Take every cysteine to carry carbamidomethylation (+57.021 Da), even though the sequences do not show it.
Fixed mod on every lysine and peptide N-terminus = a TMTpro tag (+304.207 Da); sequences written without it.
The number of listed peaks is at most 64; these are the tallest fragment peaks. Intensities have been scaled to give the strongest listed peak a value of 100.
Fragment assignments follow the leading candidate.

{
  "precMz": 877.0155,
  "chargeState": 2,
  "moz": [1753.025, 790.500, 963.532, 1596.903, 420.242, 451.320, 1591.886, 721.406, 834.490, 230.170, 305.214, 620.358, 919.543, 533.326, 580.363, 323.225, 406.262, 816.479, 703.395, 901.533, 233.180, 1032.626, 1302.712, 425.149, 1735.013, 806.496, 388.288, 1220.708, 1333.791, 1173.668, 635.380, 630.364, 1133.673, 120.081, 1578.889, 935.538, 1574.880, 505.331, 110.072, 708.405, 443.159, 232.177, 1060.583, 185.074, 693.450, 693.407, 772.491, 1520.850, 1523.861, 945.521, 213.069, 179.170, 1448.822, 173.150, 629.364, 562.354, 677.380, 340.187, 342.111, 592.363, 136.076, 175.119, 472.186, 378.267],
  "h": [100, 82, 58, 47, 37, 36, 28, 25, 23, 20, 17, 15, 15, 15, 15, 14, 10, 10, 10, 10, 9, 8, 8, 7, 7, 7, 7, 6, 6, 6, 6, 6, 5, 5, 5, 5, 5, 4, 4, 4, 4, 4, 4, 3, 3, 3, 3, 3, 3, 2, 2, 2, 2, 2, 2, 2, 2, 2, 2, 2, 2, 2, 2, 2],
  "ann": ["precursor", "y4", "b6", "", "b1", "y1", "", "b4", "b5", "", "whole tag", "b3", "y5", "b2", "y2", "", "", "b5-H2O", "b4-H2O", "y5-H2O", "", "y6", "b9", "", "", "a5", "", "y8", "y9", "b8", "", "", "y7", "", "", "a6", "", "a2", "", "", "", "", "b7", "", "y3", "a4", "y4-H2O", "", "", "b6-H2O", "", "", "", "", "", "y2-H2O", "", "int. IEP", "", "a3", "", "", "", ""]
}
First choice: DLSTIEPLEK
Match confidence: 99%
Modifications: only the fixed ones
Chemical formula: C66[13C]14H135N13[15N]4O25
Monoisotopic mass: 1752.0166 Da
Backbone bonds with an ion: 9 of 9
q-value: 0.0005
From protein: Acidic leucine-rich nuclear phosphoprotein 32 family member (LOC103065182, A0A9F3QSY9)
Neutral mass: 1752.016 Da
Residues the ladder does not order: none

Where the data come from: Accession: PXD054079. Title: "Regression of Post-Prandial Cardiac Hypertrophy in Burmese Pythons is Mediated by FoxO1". Organism: Python bivittatus. Sample details: material: heart ventricle tissue; mixed: pooled feeding timepoints (TMT multiplex). Digest: trypsin. Measured on Q Exactive HF-X. The software merged each recognised isotope cluster into one peak at charge 1.